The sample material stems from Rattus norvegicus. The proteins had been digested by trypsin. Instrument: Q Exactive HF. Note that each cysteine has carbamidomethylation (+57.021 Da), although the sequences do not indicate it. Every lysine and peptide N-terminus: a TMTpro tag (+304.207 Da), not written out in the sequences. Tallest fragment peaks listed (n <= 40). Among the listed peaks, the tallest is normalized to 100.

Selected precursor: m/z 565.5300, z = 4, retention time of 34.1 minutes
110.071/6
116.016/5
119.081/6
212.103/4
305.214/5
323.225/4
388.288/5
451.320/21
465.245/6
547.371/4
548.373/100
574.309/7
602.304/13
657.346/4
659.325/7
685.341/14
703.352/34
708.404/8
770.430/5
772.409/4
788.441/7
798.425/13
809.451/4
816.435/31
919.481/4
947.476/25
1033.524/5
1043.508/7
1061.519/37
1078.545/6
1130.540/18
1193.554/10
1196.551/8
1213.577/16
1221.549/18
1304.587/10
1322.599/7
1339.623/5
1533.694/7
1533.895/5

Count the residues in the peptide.
The peptide is 13 residues long.

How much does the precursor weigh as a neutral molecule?
The expression (m/z − 1.00728) × 4 evaluates to 2258.091 Da.

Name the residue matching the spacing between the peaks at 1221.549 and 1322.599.
The separation is 101.050, consistent with threonine (T) at residue mass 101.048.

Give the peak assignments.
451.320 y1; 548.373 y2; 708.404 y3; 809.451 y4; 465.245 b1; 602.304 b2; 703.352 b3; 816.435 b4; 947.476 b5; 1061.519 b6; 1221.549 b7; 1322.599 b8; 685.341 b3-H2O; 798.425 b4-H2O; 1043.508 b6-H2O; 1304.587 b8-H2O; 1533.694 b10-H2O; 574.309 a2; 788.441 a4; 919.481 a5; 1033.524 a6; 1193.554 a7; 110.071 imm. H; 305.214 whole tag

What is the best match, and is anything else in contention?
CHTIMNCTQTCPK
Confidence in the match: 99%

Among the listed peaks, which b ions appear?
b1, b2, b3, b4, b5, b6, b7 and b8.

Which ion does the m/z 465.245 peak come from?
You are looking at b1 at m/z 465.245, which corresponds to the first residue (C), charge 1+.